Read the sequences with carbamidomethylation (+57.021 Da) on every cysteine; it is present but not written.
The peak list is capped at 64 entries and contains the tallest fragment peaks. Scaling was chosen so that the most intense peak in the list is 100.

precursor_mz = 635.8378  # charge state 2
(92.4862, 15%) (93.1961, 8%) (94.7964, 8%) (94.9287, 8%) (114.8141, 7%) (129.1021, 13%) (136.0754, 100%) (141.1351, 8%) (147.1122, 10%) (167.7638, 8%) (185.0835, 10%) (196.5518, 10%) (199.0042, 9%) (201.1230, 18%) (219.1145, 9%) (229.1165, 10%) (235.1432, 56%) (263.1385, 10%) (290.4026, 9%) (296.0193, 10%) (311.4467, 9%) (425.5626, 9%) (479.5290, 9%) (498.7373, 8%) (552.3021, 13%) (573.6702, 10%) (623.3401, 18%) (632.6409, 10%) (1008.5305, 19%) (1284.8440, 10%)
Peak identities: 129.1021 [y1-H2O+] | 136.0754 [immonium Y] | 147.1122 [y1+] | 235.1432 [a2+] | 263.1385 [b2+] | 552.3021 [y4+] | 623.3401 [y5+] | 1008.5305 [y10+]
Top candidate: VYGSGALALYEK
Reliability: very likely, 90%
Formula: C59H91N13O18 | Calculated monoisotopic mass: 1269.6605 Da | Explained intensity: 53% | Measured neutral mass: 1269.661 Da

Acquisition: Organism: Sparus aurata. Experimental condition: material: liver; trial: net handling; time: 45 days. Protein digestion was performed with trypsin. The mass spectrometer was Q Exactive.